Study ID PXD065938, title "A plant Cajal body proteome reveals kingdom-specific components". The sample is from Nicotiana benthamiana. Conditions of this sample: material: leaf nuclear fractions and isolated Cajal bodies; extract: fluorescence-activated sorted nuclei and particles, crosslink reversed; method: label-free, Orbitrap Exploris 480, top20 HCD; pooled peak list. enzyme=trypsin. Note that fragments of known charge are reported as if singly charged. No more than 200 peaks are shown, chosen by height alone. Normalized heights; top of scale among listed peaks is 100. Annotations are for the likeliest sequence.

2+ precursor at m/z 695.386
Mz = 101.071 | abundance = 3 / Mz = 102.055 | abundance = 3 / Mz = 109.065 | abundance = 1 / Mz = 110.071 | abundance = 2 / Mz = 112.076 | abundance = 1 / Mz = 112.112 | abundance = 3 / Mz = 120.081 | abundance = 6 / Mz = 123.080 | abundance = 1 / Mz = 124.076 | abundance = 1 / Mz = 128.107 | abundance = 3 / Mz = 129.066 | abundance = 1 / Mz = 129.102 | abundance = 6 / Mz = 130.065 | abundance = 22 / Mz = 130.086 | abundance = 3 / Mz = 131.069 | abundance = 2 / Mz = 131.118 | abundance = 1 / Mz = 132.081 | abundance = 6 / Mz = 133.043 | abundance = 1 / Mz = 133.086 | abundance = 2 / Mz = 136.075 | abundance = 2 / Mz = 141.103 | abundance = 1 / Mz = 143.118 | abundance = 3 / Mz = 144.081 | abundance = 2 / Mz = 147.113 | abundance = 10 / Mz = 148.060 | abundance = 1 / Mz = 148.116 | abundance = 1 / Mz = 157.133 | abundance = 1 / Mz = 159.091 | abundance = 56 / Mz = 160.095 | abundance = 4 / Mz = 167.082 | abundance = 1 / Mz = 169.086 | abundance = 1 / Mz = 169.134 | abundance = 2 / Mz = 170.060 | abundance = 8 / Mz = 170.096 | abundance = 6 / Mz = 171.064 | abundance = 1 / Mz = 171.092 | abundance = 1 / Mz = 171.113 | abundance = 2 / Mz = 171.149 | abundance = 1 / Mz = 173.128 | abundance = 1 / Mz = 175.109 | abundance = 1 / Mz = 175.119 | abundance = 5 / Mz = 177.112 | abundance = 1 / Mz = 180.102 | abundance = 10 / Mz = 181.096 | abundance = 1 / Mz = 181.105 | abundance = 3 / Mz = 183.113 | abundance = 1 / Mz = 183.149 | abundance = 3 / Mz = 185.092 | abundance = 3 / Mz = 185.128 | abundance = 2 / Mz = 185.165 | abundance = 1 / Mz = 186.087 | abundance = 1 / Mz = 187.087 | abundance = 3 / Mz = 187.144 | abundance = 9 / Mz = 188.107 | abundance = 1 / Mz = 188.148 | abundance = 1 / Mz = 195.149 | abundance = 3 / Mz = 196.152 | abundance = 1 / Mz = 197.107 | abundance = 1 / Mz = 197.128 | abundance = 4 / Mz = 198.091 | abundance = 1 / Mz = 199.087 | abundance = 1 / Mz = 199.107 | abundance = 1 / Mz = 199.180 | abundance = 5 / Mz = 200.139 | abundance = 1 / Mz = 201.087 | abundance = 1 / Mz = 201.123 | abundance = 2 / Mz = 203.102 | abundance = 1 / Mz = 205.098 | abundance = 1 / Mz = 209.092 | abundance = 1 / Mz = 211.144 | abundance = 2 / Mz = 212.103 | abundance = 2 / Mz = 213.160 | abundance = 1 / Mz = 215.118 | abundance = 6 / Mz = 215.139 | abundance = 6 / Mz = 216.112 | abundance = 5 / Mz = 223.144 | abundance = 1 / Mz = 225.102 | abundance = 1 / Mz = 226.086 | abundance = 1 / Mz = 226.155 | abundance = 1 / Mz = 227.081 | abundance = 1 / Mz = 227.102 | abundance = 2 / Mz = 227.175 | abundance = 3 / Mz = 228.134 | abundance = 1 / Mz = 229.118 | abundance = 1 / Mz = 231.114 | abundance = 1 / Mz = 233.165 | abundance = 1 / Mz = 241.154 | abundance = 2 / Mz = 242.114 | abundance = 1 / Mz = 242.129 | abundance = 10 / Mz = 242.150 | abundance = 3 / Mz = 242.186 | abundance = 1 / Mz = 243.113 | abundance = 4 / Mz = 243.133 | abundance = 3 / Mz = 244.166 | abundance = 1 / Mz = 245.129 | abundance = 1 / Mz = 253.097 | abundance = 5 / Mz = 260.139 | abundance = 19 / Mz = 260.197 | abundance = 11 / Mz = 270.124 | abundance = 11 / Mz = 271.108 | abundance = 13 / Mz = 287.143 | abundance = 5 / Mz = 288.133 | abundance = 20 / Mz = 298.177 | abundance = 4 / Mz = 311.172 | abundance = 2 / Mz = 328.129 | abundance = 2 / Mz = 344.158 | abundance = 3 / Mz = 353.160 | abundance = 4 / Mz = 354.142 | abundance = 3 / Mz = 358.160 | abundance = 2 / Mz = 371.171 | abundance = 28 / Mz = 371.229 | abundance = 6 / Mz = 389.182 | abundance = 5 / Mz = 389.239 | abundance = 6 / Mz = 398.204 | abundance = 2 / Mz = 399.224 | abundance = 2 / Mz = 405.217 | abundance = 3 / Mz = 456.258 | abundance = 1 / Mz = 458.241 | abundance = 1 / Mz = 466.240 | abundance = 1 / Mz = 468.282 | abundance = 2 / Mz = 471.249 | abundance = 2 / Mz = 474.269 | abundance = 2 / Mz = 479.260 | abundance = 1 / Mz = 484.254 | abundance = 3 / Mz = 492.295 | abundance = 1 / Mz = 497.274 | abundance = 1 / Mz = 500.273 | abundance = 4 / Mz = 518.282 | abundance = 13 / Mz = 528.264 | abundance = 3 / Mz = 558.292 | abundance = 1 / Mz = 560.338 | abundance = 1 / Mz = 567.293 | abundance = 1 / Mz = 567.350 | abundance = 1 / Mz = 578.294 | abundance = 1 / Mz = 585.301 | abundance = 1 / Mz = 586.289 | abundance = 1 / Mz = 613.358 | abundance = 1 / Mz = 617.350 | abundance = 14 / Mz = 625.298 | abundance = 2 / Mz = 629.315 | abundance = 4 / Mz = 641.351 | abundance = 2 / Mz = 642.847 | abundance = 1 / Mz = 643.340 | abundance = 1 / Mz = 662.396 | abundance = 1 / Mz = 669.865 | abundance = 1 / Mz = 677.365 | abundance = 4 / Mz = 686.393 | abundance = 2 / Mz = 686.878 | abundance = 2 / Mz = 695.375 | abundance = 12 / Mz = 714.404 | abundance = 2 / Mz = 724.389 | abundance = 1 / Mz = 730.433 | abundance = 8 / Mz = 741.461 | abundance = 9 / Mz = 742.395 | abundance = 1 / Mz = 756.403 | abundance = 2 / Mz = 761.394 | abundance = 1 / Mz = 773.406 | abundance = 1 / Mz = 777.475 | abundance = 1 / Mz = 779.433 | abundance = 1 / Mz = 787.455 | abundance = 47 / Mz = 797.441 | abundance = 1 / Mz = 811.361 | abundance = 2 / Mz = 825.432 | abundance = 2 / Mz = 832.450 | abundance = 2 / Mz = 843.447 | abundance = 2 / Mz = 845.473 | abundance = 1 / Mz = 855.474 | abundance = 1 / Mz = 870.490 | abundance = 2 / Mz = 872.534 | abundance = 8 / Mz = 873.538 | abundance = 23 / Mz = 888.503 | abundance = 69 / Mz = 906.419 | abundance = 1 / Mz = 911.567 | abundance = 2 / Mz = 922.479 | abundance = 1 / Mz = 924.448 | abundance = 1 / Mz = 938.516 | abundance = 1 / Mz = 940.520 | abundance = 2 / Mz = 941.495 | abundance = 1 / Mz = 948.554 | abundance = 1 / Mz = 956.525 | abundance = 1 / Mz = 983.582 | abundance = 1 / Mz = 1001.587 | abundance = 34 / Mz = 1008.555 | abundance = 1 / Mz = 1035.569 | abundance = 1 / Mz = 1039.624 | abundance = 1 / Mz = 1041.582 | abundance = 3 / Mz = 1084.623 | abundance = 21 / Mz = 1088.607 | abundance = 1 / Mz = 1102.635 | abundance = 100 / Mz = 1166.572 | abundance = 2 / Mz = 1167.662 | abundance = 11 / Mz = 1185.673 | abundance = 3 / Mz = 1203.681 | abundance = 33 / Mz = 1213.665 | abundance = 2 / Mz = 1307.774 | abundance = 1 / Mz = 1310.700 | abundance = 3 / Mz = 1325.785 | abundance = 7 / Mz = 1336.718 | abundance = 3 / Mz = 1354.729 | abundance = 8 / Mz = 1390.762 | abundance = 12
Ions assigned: immonium E = 102.055, y1-18 = 129.102, y1-17 = 130.086, int(GL-28) = 143.118, y1 = 147.113, y1 isotope = 148.116, immonium W = 159.091, immonium W isotope = 160.095, int(GL) = 171.113, int(TT-28) = 175.109, int(TT-18) = 185.092, int(LV-28) = 185.165, int(TL-28) = 187.144, int(TL-28) isotope = 188.148, int(TL-18) = 197.128, int(VE-28) = 201.123, int(TT) = 203.102, int(LV) = 213.160, int(TL) = 215.139, int(VE) = 229.118, y2-18 = 242.186, int(EL) = 243.133, a2 = 260.139, y2 = 260.197, b2-18 = 270.124, b2 = 288.133, int(VEE) = 358.160, b3-18 = 371.171, y3-18 = 371.229, b3 = 389.182, y3 = 389.239, int(GLVE) = 399.224, b4-18 = 484.254, y9-18^2+ = 492.295, y4-18 = 500.273, y4 = 518.282, b5-18 = 585.301, y5 = 617.350, y6 = 730.433, y7 = 787.455, y8-18 = 870.490, y8 = 888.503, y9-18 = 983.582, y9 = 1001.587, y10-18 = 1084.623, y10 = 1102.635, y11-18 = 1185.673, y11 = 1203.681
Candidate: WTTLTGLVEELK, secure
Modifications: none
Molecular formula: C64H104N14O20
Calculated monoisotopic mass: 1388.7551 Da
Share of listed intensity explained: 59%
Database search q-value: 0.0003